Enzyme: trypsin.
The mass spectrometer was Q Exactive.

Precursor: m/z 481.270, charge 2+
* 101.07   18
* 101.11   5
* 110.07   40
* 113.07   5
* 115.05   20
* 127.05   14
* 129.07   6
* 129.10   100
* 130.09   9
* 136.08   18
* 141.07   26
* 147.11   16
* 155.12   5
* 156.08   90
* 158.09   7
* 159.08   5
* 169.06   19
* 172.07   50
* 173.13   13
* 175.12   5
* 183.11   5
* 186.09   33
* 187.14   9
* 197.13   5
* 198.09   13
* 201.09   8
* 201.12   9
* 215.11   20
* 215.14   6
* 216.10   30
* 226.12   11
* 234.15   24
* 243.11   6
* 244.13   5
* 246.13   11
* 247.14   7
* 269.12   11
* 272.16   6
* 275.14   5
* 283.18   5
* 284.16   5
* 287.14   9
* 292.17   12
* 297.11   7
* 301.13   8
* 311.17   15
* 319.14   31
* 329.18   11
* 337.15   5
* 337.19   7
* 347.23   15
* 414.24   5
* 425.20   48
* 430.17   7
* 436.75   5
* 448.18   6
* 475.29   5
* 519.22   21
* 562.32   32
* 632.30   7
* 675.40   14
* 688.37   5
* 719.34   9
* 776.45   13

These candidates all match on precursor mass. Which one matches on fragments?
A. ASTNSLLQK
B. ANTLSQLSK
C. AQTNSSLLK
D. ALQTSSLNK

Answer B: ANTLSQLSK.

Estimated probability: 0.99
Fragment assignments:
101.07 immonium Q
101.11 immonium K
129.10 y1-18
130.09 y1-17
147.11 y1
158.09 a2
169.06 b2-17
186.09 b2
234.15 y2
269.12 b3-18
287.14 b3
311.17 internal NTL-18
329.18 internal NTL
347.23 y3
436.75 y8-18^2+
475.29 y4
562.32 y5
675.40 y6
776.45 y7